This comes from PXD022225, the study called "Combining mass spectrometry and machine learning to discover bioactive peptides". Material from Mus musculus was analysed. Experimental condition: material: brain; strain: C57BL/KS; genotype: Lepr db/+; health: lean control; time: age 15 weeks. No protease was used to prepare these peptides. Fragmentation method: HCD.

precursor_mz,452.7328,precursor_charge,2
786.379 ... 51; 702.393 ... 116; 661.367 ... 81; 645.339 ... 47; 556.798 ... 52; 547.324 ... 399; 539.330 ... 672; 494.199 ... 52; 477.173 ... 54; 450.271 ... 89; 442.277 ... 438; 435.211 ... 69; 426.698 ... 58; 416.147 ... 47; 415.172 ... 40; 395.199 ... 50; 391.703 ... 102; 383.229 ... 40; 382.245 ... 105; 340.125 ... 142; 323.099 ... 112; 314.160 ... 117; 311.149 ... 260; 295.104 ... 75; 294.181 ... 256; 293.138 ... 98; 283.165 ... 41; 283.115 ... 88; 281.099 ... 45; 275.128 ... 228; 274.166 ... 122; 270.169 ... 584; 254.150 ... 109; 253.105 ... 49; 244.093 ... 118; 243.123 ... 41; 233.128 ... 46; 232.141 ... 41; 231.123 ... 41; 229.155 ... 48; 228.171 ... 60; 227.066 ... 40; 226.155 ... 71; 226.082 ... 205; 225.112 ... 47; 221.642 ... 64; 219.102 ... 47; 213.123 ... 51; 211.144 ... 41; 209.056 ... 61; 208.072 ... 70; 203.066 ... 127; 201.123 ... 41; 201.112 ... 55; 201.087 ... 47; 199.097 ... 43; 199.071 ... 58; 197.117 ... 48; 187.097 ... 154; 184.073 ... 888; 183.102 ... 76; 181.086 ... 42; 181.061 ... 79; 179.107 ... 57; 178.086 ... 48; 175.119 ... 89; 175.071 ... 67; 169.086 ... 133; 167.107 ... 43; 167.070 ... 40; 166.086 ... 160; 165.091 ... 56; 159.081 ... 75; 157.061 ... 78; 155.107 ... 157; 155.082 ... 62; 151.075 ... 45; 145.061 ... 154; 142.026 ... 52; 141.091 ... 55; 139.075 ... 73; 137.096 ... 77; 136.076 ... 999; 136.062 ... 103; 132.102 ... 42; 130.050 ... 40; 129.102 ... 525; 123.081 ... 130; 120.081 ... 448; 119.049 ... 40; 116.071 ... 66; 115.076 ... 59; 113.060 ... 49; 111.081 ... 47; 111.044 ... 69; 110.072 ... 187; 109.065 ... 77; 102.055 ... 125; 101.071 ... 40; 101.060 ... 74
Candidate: ENNPGVKF, 98%
Calculated mass: 903.4450 Da
Precursor error: +6.6 ppm
Explained intensity: 18%
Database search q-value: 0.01
Protein match: Hepatoma-derived growth factor-related protein 3 (Hdgfl3, Q9JMG7)
Position in protein: 89-96
Precursor neutral mass: 903.451 Da
Order taken from the database: E1-N2, G5-V6
Ions assigned: Imm-F 120.08, y_5 547.32, y_2 294.18, b_2-H2O 226.08, y_1 166.09, b_3-H2O 340.13, a_1 102.06, y_5++ 274.17, b_2 244.09, y_4 450.27, y_6 661.37, b_5-H2O 494.20, b_2-NH3 227.07